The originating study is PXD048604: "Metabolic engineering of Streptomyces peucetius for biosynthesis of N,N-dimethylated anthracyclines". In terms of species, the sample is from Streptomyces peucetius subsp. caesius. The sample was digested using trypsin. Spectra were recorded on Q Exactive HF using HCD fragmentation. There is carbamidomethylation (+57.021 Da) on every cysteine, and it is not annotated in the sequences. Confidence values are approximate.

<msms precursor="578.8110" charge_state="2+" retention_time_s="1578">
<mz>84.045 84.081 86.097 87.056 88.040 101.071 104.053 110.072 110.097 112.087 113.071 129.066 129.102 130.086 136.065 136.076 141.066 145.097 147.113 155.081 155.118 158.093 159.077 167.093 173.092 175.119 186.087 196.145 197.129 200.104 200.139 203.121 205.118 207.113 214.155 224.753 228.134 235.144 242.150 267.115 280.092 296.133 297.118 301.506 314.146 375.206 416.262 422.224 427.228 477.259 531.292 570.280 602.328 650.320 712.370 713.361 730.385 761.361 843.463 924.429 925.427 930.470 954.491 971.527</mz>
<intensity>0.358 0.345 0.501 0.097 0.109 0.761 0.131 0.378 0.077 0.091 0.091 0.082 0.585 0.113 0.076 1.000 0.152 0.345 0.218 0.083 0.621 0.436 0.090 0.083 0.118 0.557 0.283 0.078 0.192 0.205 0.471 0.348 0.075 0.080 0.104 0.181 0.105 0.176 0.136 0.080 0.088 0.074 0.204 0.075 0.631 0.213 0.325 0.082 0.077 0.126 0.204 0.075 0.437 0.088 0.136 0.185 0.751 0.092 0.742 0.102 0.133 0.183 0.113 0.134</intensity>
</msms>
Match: NAQIQADQLR [70%] or NAQLQADQLR [25%]
Fragment matches, taking the likeliest candidate: 84.045 -> immonium Q-NH3 | 86.097 -> immonium L/I | 87.056 -> a1 | 88.040 -> immonium D | 101.071 -> immonium Q | 112.087 -> immonium R-NH3 | 158.093 -> a2 | 175.119 -> y1 | 186.087 -> b2 | 296.133 -> b3-H2O | 297.118 -> b3-NH3 | 314.146 -> b3 | 416.262 -> y3 | 427.228 -> b4 | 477.259 -> y8-H2O^2+ | 531.292 -> y4 | 602.328 -> y5 | 712.370 -> y6-H2O | 713.361 -> y6-NH3 | 730.385 -> y6 | 843.463 -> y7 | 971.527 -> y8